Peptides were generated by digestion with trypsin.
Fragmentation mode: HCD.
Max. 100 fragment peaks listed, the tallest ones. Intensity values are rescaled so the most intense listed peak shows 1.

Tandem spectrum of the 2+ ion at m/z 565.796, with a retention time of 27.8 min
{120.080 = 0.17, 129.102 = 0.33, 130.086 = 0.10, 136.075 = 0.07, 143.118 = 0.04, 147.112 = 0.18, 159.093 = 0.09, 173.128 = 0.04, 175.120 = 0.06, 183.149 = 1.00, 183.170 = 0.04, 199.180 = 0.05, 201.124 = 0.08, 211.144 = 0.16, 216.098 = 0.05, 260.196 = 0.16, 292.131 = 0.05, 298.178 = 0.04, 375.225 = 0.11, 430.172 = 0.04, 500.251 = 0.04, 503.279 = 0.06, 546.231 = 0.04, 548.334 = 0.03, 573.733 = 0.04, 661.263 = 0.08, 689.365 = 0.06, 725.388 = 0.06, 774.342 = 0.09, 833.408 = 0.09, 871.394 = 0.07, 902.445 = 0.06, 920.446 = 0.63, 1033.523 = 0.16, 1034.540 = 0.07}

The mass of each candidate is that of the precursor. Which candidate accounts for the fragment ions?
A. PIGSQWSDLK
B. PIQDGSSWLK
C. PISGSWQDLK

C, sequence PISGSWQDLK.

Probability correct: 0.99
Peak assignments: 129.10 y1-18, 130.09 y1-17, 147.11 y1, 159.09 imm(W), 173.13 int. IS-28, 183.15 a2, 201.12 int. IS, 211.14 b2, 260.20 y2, 298.18 b3, 375.23 y3, 430.17 int. WQD, 503.28 y4, 689.37 y5, 833.41 y7, 871.39 b8, 902.45 y8-18, 920.45 y8, 1033.52 y9